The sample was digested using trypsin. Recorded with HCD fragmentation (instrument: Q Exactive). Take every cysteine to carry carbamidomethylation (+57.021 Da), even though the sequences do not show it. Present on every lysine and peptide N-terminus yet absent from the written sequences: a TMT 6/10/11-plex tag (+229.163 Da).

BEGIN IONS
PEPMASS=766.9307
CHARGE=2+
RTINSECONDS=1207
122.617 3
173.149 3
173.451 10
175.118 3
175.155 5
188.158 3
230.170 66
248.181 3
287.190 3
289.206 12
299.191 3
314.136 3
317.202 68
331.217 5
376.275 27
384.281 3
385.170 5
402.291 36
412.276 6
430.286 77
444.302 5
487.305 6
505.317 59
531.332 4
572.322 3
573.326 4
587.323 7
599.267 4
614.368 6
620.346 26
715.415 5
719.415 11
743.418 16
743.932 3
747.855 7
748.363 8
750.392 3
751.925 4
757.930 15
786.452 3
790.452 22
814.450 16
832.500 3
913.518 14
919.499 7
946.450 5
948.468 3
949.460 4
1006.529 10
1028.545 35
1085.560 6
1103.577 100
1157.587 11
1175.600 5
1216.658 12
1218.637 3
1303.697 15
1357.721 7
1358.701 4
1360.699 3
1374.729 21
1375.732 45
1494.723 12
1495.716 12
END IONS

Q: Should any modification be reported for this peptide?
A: No reportable modification.

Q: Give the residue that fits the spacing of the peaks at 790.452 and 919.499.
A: Gap 129.047: glutamate (E), residue mass 129.043.

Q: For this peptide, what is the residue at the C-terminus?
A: K (lysine).

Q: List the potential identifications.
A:
1) SLPSEAVDEK, probability 99%

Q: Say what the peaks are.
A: intact tag (230.17), a1 (289.21), internal PSE (314.14), b1 (317.20), y1 (376.28), internal PSEA (385.17), a2 (402.29), b2-H2O (412.28), b2 (430.29), y2-H2O (487.31), y2 (505.32), internal PSEAVD (599.27), b4 (614.37), y3 (620.35), a5 (715.42), y4 (719.42), b5 (743.42), prec-H2O++ (757.93), a6 (786.45), y5 (790.45), b6 (814.45), b7 (913.52), y6 (919.50), y7 (1006.53), b8 (1028.55), y8-H2O (1085.56), y8 (1103.58), b9 (1157.59), y9 (1216.66)

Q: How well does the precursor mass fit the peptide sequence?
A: Computed m/z 766.9322, giving -2.0 ppm error.

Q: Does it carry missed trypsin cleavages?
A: Missed cleavages: none.

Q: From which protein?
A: Serine hydroxymethyltransferase 1, mitochondrial (SHM1, Q9SZJ5), residues 31 to 40 (not unique: other genes encoding it, 2).